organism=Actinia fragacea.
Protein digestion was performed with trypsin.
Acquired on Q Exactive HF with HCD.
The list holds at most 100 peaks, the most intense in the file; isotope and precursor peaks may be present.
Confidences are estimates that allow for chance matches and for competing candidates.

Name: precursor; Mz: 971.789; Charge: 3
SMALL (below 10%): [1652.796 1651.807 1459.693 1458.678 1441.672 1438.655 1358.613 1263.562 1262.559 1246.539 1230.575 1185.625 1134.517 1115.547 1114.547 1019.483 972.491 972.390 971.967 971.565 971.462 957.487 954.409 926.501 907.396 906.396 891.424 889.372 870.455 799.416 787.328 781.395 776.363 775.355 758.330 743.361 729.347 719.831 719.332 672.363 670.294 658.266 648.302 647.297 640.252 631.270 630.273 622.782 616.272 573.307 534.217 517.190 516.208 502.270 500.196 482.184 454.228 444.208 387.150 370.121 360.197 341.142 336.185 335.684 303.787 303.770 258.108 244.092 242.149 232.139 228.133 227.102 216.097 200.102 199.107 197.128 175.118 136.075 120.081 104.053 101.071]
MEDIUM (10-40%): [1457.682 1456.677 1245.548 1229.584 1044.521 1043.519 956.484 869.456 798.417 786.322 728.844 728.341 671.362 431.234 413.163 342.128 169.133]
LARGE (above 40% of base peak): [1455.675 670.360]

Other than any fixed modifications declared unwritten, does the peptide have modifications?
No, none to report.

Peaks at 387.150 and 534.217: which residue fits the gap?
The gap is 147.067, which matches phenylalanine (F), residue mass 147.068.

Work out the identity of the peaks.
175.118	y1 +R
232.139	y2 +G
360.197	y3 +Q
431.234	y4 +A
502.270	y5 +A
573.307	y6 +A
670.360	y7 +P
335.684	y7++
798.417	y8 +Q
869.456	y9 +A
956.484	y10 +S
1043.519	y11 +S
1114.547	y12 +A
1229.584	y13 +D
1358.613	y14 +E
1455.675	y15 +P
728.341	y15++
1651.807	y17 +PV
258.108	b2 +QE
387.150	b3 +E
534.217	b4 +F
647.297	b5 +I
775.355	b6 +Q
906.396	b7 +M
1019.483	b8 +L
1262.559	b10 +NE
781.395	y8-NH3
1438.655	y15-NH3
719.332	y15-H2O++
719.831	y15-NH3++
370.121	b3-NH3
516.208	b4-H2O
517.190	b4-NH3
630.273	b5-NH3
758.330	b6-NH3
889.372	b7-NH3
1245.548	b10-NH3
1441.672	b12-NH3
101.071	a1
169.133	internal-PV-CO
197.128	internal-PV
199.107	internal-EP-CO
200.102	internal-AQ
216.097	internal-NE-CO
227.102	internal-EP
228.133	internal-LN
242.149	internal-IQ
244.092	internal-NE
341.142	internal-NEP
342.128	internal-PED
413.163	internal-PEDA
454.228	internal-LNEP
500.196	internal-PEDAS
104.053	immonium M
120.081	immonium F
336.185	y7++ 13C
631.270	b5-NH3 13C
648.302	b5 13C
671.362	y7 13C
672.363	y7 13C2
728.844	y15++ 13C
729.347	y15++ 13C2
776.363	b6 13C
799.416	y8 13C
870.455	y9 13C
907.396	b7 13C
957.487	y10 13C
1044.521	y11 13C
1115.547	y12 13C
1263.562	b10 13C
1456.677	y15 13C
1457.682	y15 13C2
1458.678	y15 13C3

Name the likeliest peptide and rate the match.
QEEFIQMLNEPVPEDASSAQPAAAQGR
Match probability: 99%

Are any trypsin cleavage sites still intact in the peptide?
Missed cleavages: none.